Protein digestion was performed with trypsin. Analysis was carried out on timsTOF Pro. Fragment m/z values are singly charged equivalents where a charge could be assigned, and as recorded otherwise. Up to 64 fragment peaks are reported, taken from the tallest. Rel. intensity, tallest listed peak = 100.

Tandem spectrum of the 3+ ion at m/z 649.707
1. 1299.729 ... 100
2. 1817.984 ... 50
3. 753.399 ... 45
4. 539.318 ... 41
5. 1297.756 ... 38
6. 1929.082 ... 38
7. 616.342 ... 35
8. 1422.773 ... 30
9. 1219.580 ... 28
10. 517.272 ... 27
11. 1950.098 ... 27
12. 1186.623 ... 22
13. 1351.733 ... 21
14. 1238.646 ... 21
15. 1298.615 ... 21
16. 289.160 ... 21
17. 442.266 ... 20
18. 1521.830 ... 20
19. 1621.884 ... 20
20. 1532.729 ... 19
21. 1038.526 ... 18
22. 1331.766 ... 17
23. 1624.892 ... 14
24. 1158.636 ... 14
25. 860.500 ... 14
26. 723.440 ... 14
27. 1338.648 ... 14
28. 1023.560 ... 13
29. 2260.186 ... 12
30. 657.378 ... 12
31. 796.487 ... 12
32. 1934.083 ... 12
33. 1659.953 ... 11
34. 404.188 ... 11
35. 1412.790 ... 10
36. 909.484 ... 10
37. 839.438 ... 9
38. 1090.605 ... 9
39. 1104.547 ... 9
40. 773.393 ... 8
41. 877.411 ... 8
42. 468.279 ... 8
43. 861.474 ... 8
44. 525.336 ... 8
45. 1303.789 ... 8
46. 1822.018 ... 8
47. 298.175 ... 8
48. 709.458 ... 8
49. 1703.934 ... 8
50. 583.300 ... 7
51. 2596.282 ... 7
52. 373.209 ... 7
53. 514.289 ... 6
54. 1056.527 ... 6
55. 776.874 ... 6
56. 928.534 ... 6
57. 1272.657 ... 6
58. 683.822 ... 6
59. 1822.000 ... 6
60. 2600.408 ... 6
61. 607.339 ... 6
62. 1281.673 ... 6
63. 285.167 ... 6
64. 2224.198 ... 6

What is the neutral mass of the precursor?
1946.099 Da [(m/z − 1.00728) × 3].

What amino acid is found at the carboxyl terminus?
R = arginine.

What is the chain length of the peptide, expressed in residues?
18 residues in total.

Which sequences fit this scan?
KPVTVAISLEGVHVIDNR
Assignment confidence: 0.99

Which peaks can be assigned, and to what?
289.160 is y2; 404.188 is y3; 517.272 is y4; 616.342 is y5; 753.399 is y6; 909.484 is y8; 1038.526 is y9; 1238.646 is y11; 1351.733 is y12; 1422.773 is y13; 1521.830 is y14; 861.474 is y16++; 525.336 is b5; 709.458 is b7; 796.487 is b8; 1331.766 is b13; 1703.934 is y16-H2O; 539.318 is b11-H2O++; 657.378 is b13-H2O++; 298.175 is int. PVT; 468.279 is int. PVTVA